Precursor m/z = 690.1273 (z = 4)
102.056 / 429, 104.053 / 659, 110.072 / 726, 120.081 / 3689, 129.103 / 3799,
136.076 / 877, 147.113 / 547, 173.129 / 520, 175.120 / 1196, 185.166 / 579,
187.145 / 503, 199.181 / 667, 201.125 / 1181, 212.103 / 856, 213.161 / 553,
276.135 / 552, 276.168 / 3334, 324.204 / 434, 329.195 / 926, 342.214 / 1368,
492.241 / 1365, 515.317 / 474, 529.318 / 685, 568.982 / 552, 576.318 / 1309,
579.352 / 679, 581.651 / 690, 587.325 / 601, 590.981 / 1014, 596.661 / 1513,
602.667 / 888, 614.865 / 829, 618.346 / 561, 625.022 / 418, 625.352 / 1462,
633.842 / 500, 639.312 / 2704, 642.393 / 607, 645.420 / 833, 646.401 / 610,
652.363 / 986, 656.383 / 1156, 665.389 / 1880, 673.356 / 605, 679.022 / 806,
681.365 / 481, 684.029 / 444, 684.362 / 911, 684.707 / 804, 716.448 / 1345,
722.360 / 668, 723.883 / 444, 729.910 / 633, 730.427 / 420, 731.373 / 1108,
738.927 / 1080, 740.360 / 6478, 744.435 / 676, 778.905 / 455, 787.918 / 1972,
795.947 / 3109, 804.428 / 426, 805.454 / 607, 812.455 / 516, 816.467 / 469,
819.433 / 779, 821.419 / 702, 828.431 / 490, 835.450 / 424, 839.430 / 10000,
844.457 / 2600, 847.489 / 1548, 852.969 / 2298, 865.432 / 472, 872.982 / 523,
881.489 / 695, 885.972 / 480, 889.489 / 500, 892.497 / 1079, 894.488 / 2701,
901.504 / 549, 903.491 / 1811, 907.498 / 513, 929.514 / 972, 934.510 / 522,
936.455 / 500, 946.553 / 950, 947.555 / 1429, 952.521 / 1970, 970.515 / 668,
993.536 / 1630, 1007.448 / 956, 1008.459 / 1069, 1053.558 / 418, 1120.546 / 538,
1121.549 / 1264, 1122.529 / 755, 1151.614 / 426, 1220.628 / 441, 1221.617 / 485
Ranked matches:
1) KNVPVGLAHIQATFNNTIVTFTDTR: confident, 99%
PTMs: none
Molecular formula: C123H197N35O37
Calculated mass: 2756.4610 Da
Error: +6.9 ppm
Protein: Small ribosomal subunit protein uS11 (rpsK, Q72CF6)
Protein's organism: Nitratidesulfovibrio vulgaris
Order not shown by the fragments: K1-V3, P4-L7, A8-I10, T22-D23
Fragment assignments:
175.120,y1
276.168,y2
492.241,y4
639.312,y5
740.360,y6
839.430,y7
952.521,y8
1053.558,y9
684.029,y18^3
342.214,b3
515.317,b10^2
579.352,b11^2
614.865,b12^2
665.389,b13^2
738.927,b14^2
795.947,b15^2
852.969,b16^2
568.982,b16^3
903.491,b17^2
602.667,b17^3
722.360,y6-H2O
821.419,y7-H2O
934.510,y8-H2O
1151.614,y21-NH3^2
324.204,b3-H2O
656.383,b13-H2O^2
729.910,b14-H2O^2
844.457,b16-NH3^2
894.488,b17-H2O^2
173.129,VT-CO internal
185.166,IV-CO internal
201.125,VT internal
213.161,IV internal
110.072,Imm-H
120.081,Imm-F
684.362,y18^3 isotope
Another precursor seems to contribute: KLMDGEFDAIVMATAGLKR (3+), giving y7 716.448, y8 847.489, y9 946.553, b10 1120.546

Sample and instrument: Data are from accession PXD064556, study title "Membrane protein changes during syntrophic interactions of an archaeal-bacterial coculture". The study's record names Nitratidesulfovibrio vulgaris str. Hildenborough and Methanococcus maripaludis S2. The protein sample was treated with trypsin for digestion. Run on Orbitrap Exploris 480, fragmented with HCD.